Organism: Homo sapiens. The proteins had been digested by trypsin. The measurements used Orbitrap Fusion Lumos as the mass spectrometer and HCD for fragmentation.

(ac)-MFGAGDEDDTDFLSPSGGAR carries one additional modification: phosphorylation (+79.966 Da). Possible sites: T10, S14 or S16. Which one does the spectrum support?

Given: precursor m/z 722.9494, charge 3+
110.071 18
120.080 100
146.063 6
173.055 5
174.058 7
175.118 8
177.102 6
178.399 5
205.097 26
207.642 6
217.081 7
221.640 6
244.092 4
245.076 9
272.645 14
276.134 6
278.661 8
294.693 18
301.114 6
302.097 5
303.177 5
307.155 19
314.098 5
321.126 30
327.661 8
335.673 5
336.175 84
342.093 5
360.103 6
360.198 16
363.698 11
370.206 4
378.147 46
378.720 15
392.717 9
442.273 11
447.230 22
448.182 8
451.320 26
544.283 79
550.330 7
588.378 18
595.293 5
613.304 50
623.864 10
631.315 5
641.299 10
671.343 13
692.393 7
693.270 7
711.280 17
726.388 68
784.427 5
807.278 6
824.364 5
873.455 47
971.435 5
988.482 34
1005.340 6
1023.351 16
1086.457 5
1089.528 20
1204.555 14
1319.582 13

S14 carries the modification: (ac)-MFGAGDEDDTDFLS(ph)PSGGAR. ion(s): y6++ at 272.645, y5+ at 447.230 and y6+ at 544.283 | fits: S14 | does not fit: S16. It is S14, and not T10, that fits y7+ at 711.280, y8+ at 824.364 and y10+ at 1086.457.

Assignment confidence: 99%
Peak assignments:
m/z 175.12: y1+ +R
m/z 303.18: y3+ +GA
m/z 360.20: y4+ +G
m/z 447.23: y5+ +S
m/z 544.28: y6+ +P
m/z 272.65: y6++
m/z 711.28: y7+ +S(ph)
m/z 824.36: y8+ +L
m/z 971.44: y9+ +F
m/z 1086.46: y10+ +D
m/z 174.06: b1+ +(ac)-M
m/z 321.13: b2+ +F
m/z 378.15: b3+ +G
m/z 613.30: y7-H3PO4+
m/z 693.27: y7-H2O+
m/z 307.16: y7-H3PO4++
m/z 726.39: y8-H3PO4+
m/z 363.70: y8-H3PO4++
m/z 873.46: y9-H3PO4+
m/z 988.48: y10-H3PO4+
m/z 1089.53: y11-H3PO4+
m/z 1204.56: y12-H3PO4+
m/z 1319.58: y13-H3PO4+
m/z 146.06: a1+
m/z 173.06: int GD
m/z 177.10: int FG-CO
m/z 205.10: int FG
m/z 217.08: int DT
m/z 244.09: int AGD
m/z 245.08: int DE
m/z 276.13: int FGA
m/z 301.11: int GAGD
m/z 302.10: int GDE
m/z 342.09: int DED-H2O
m/z 360.10: int DED
m/z 120.08: imm(F)